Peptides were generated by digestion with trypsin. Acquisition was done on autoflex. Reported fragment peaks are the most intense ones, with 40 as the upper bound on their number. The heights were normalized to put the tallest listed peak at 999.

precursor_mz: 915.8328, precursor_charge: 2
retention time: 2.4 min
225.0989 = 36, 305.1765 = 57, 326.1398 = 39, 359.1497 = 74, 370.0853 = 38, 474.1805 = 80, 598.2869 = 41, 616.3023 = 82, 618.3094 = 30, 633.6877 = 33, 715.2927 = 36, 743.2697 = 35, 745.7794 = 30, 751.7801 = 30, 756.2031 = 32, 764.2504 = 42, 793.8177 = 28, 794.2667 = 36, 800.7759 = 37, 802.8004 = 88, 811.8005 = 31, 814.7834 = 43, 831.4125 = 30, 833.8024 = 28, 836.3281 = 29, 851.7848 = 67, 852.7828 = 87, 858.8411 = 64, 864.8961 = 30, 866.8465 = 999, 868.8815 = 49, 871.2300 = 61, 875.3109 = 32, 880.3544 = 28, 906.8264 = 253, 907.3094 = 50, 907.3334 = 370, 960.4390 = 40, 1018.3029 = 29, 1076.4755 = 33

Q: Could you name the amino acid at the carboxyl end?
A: Lysine, i.e. K.

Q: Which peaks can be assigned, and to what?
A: int SH = 225.0989; y3 = 305.1765; b3 = 359.1497; b4 = 474.1805; y6-18 = 598.2869; y6 = 616.3023; b6 = 756.2031; y14^2 = 794.2667; y15-98^2 = 802.8004; y15^2 = 851.7848; precursor-98^2 = 866.8465; b7 = 871.2300; precursor-18^2 = 906.8264; precursor-17^2 = 907.3094; precursor-18^2 13C = 907.3334; y9 = 960.4390

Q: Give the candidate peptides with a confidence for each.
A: KDDDS[+79.9663]DDESQSSHTGK
Assignment confidence: firm, 99%

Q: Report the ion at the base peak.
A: m/z 866.8465, ion precursor-98^2, the whole peptide after loss of phosphoric acid.